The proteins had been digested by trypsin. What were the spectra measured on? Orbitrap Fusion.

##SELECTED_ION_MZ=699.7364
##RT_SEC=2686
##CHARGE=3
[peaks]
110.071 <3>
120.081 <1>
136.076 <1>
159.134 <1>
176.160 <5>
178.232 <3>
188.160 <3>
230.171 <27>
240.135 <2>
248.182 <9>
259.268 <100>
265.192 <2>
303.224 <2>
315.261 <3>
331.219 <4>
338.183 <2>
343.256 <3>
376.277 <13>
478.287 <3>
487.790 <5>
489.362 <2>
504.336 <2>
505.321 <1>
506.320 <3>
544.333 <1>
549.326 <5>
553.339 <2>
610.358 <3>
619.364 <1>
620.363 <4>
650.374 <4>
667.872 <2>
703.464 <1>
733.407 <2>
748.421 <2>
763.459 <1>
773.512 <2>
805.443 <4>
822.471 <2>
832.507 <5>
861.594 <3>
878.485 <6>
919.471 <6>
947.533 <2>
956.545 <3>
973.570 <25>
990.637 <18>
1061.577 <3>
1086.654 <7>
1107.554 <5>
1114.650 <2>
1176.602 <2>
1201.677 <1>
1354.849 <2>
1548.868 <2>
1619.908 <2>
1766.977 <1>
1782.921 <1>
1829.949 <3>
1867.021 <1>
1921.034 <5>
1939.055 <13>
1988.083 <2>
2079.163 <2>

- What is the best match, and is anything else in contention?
  [+229.1629]-TFATLDNN[+0.9840]EK[+229.1629]QK[+229.1629], probability 98%

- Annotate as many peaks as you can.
  376.28: y1, 504.34: y2, 861.59: y3, 990.64: y4, 553.34: y5^2+, 610.36: y6^2+, 667.87: y7^2+, 1548.87: y9, 1619.91: y10, 1766.98: y11, 331.22: b1, 478.29: b2, 549.33: b3, 650.37: b4, 763.46: b5, 878.49: b6, 1107.55: b8, 544.33: y5-H2O^2+, 303.22: a1, 120.08: Imm-F, 230.17: whole tag

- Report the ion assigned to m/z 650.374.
  m/z 650.374 is due to b4, that is, the first 4 residues (TFAT), charge 1+.

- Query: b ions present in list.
  b1, b2, b3, b4, b5, b6 and b8.

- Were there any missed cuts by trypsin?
  1; cleavage was missed after K10.

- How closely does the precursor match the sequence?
  The calculated value is m/z 699.7313, and the resulting error is +7.2 ppm.